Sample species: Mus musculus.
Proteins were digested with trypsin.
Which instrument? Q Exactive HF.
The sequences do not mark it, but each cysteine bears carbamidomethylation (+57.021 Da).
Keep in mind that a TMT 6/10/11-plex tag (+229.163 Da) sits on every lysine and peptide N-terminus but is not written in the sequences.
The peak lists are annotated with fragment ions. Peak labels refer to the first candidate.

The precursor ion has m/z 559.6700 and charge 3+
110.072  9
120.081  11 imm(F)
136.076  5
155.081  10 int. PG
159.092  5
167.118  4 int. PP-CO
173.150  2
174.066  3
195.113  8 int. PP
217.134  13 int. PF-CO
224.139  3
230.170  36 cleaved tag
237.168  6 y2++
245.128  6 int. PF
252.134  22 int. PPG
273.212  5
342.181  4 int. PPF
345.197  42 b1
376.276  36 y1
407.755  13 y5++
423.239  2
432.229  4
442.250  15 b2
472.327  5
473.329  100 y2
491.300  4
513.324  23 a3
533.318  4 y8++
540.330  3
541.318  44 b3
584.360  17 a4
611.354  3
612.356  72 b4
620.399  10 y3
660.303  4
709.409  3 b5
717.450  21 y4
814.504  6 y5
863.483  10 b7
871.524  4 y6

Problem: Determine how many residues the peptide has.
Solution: Residues: 12.

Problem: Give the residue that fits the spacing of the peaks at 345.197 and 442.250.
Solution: The separation is 97.053, consistent with proline (P) at residue mass 97.053.

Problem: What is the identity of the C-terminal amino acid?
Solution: Lysine (K)

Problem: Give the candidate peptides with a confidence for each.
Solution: {"DPVAPPGPPFPK": "90%"}

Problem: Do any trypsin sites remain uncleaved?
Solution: It has none.

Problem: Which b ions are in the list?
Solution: b1, b2, b3, b4, b5 and b7.

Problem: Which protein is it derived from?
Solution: Titin (Ttn, A2ASS6), residues 18206 to 18217.

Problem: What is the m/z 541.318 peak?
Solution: m/z: 541.318 | Ion: b3 | Description: the first 3 residues (DPV), charge 1+